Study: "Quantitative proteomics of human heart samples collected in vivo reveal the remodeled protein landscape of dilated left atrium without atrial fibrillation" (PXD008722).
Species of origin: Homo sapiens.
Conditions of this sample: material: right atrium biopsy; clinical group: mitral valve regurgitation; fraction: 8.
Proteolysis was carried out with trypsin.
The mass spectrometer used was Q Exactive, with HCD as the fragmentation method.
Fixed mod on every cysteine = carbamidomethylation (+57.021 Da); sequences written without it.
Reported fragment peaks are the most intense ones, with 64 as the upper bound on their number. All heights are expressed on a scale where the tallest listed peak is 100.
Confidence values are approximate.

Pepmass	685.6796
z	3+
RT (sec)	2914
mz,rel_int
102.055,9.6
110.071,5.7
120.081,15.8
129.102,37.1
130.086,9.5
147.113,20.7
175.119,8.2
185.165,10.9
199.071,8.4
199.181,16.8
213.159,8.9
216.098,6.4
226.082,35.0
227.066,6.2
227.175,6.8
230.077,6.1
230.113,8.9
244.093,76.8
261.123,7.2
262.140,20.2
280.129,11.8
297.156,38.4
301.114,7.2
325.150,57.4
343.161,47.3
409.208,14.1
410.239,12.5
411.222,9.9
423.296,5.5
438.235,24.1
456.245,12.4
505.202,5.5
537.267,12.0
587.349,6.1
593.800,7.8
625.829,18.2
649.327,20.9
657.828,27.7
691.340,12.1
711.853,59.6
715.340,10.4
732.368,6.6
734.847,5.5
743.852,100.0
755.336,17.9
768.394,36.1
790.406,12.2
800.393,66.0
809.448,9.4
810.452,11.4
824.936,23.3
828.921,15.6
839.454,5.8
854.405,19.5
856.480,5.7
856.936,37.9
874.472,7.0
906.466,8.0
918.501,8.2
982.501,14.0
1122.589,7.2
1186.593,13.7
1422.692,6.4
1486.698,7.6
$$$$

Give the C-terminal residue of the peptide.
K (lysine).

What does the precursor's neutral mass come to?
2054.017 Da; that is (m/z − 1.00728) times 3.

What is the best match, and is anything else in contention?
ENVLIGDGAGFKVAM[+15.9949]GAFDK
Confidence: 99%

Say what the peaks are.
743.852 -> y15²⁺ | 244.093 -> b2 | 800.393 -> y16²⁺ | 711.853 -> y15-CH4SO²⁺ | 325.150 -> b3-H2O | 343.161 -> b3 | 856.936 -> y17²⁺ | 129.102 -> y1-H2O | 768.394 -> y16-CH4SO²⁺ | 226.082 -> b2-H2O | 657.828 -> y13²⁺ | 438.235 -> b4-H2O | 824.936 -> y17-CH4SO²⁺ | 147.113 -> y1 | 262.140 -> y2 | 854.405 -> y8 | 625.829 -> y13-CH4SO²⁺ | 755.336 -> y7 | 199.181 -> int. LI-CO | 120.081 -> immonium F | 409.208 -> y3 | 982.501 -> y9 | 1186.593 -> y11 | 456.245 -> b4 | 790.406 -> y8-CH4SO | 691.340 -> y7-CH4SO | 537.267 -> y5 | 185.165 -> int. VL-CO | 715.340 -> y14²⁺ | 102.055 -> a1 | 130.086 -> y1-NH3 | 213.159 -> int. VL | 918.501 -> y9-CH4SO | 906.466 -> y18²⁺ | 593.800 -> y11²⁺ | 1486.698 -> y15 | 301.114 -> int. GDGA | 1122.589 -> y11-CH4SO | 874.472 -> y18-CH4SO²⁺ | 227.175 -> int. LI | 216.098 -> a2 | 1422.692 -> y15-CH4SO | 227.066 -> b2-NH3 | 230.077 -> int. GDG | 734.847 -> y15-H2O²⁺

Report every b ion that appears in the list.
b2, b3 and b4.

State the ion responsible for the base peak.
The m/z 743.852 peak is y15²⁺, meaning the last 15 residues (GDGAGFKVAMGAFDK), charge 2+.

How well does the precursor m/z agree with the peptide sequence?
The deviation from the calculated m/z of 685.6787 is +1.3 ppm.

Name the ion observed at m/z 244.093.
The peak at m/z 244.093 is assigned to b2, which represents the first 2 residues (EN), charge 1+.